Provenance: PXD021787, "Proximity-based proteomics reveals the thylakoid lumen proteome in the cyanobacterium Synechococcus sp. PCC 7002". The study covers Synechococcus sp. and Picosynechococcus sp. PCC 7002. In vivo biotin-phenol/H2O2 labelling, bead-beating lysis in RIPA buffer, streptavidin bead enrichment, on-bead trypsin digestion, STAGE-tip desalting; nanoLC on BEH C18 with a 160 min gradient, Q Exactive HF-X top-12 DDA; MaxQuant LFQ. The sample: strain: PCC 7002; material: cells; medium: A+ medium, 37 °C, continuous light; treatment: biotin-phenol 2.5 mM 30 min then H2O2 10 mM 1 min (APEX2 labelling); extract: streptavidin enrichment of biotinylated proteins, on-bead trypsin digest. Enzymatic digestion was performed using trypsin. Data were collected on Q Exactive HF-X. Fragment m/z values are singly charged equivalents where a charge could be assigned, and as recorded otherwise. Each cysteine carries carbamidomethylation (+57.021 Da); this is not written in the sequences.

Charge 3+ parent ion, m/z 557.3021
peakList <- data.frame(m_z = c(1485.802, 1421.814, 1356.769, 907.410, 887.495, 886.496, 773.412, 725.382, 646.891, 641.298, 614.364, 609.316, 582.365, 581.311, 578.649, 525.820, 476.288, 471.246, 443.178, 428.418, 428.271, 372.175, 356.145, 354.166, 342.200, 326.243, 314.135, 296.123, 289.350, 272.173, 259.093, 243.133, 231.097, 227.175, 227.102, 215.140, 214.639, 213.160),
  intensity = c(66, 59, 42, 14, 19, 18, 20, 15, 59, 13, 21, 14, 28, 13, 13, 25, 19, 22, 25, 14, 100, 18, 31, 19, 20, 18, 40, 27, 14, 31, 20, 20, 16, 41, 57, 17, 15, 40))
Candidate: SPEELVIIVM(+15.99)DRPR
P(correct): 0.90
Runners-up: -
Molecular formula: C72H124N20O23S
Calculated monoisotopic mass: 1668.8869 Da
Error: -1.4 ppm
Share of listed intensity explained: 55%
Source protein: D-fructose 1,6-bisphosphatase class 2/sedoheptulose 1,7-bisphosphatase (SYNPCC7002_A1301, B1XLK5)
Matched peaks: {"y(3)": 428.271, "y(12)": 1485.802, "y(12)-CH4SO": 1421.814, "y(11)": 1356.769, "b(3)": 314.135, "y(2)": 272.173, "int. PEE": 356.145, "y(10)-CH4SO++": 582.365, "b(3)-H2O": 296.123, "b(4)": 443.178, "int. EELV": 471.246, "y(10)++": 614.364, "int. ELV": 342.200, "int. EEL-H2O": 354.166, "int. LVI": 326.243, "int. EEL": 372.175, "y(3)++": 214.639}